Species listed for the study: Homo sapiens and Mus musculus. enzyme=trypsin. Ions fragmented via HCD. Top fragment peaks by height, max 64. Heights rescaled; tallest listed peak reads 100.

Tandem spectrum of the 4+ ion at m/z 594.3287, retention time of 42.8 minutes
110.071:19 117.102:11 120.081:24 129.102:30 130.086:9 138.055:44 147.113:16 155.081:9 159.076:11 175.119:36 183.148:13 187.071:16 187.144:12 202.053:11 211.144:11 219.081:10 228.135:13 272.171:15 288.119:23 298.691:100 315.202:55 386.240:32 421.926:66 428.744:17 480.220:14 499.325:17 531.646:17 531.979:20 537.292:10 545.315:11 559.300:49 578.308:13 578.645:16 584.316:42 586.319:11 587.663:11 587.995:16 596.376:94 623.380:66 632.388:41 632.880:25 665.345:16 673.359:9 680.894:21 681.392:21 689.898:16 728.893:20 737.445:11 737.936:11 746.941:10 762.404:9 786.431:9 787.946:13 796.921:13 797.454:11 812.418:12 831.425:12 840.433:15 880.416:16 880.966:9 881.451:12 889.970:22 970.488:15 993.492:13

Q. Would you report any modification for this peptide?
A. Yes. To be listed: deamidation on N12.

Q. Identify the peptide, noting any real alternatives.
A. VQDHIASELLKN[Deamidated]KDSVPLAPAK [0.90]

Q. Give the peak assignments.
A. 110.07 immonium H, 129.10 y1-H2O, 130.09 y1-NH3, 147.11 y1, 228.14 b2, 288.12 ASE internal, 298.69 y6^2+, 315.20 y3, 386.24 y4, 480.22 b4, 499.33 y5, 596.38 y6, 796.92 b14^2+, 831.43 b15-H2O^2+, 840.43 b15^2+, 880.42 b8, 880.97 b16-H2O^2+, 881.45 b16-NH3^2+, 889.97 b16^2+, 993.49 b9